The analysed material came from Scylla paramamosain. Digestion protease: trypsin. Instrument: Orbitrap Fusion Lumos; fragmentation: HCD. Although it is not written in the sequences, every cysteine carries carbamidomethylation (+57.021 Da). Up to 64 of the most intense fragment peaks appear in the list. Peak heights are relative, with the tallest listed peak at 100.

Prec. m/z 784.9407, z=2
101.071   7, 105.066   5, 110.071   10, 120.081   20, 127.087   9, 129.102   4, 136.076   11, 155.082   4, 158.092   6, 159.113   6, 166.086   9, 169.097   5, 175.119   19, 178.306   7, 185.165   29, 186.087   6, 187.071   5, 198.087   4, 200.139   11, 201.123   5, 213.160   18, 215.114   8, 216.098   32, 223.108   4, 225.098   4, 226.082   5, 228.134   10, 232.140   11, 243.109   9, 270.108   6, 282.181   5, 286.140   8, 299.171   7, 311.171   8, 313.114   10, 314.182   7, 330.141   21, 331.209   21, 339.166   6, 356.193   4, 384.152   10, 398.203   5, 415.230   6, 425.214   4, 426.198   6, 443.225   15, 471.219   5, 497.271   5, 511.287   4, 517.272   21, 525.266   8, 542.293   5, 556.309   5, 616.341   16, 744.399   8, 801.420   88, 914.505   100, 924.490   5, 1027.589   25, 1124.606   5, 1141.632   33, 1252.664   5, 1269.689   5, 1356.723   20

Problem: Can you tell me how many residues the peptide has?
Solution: Residues: 15.

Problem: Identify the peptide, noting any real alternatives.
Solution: VLSQNIIGQVGEVGR (0.99)

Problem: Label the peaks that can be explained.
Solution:
175.119 y1 +R
232.140 y2 +G
331.209 y3 +V
517.272 y5 +GE
616.341 y6 +V
744.399 y7 +Q
801.420 y8 +G
914.505 y9 +I
1027.589 y10 +I
1141.632 y11 +N
1269.689 y12 +Q
1356.723 y13 +S
213.160 b2 +VL
542.293 b5 +SQN
158.092 y1-NH3
215.114 y2-NH3
314.182 y3-NH3
443.225 y4-NH3
1124.606 y11-NH3
1252.664 y12-NH3
282.181 b3-H2O
525.266 b5-NH3
185.165 a2
186.087 internal-GQ
187.071 internal-GE
198.087 internal-SQ-H2O
200.139 internal-NI-CO
201.123 internal-LS
216.098 internal-SQ
228.134 internal-NI
243.109 internal-QN
286.140 internal-VGE
299.171 internal-IGQ
330.141 internal-SQN
356.193 internal-QNI
101.071 immonium Q

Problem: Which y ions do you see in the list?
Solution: y1, y2, y3, y5, y6, y7, y8, y9, y10, y11, y12 and y13.

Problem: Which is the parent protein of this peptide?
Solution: ATP synthase subunit gamma (O3P69_007972, A0AAW0T0H7), residues 136 to 150.